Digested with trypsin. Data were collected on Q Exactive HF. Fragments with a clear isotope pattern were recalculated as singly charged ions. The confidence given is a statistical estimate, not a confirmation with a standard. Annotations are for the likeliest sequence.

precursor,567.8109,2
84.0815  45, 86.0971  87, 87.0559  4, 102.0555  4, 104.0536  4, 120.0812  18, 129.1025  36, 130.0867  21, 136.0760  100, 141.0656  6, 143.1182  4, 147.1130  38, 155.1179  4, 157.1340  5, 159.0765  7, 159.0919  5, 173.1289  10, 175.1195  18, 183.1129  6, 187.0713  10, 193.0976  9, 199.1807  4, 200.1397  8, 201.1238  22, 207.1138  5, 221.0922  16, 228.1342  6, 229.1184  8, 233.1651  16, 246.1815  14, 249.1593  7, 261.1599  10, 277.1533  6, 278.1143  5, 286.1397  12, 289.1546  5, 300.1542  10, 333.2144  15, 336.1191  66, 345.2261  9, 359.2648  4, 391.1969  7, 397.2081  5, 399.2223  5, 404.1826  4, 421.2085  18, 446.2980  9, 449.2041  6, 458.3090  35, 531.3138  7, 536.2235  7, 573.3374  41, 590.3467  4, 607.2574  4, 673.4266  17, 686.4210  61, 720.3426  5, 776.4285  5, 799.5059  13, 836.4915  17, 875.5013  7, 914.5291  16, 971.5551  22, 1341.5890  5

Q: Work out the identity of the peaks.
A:
86.10: imm L/I
136.08: imm Y
175.12: y(1)
193.10: a(2)
201.12: internal DI-CO
221.09: b(2)
229.12: internal DI
286.14: internal GDI
300.15: internal DIA
336.12: b(3)
345.23: y(3)
399.22: internal GDII
421.21: a(4)
449.20: b(4)
458.31: y(4)
573.34: y(5)
686.42: y(6)
799.51: y(7)
914.53: y(8)
971.56: y(9)

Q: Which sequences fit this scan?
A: YGDIIDIAVR
Match confidence: very high

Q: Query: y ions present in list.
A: y1, y3, y4, y5, y6, y7, y8 and y9.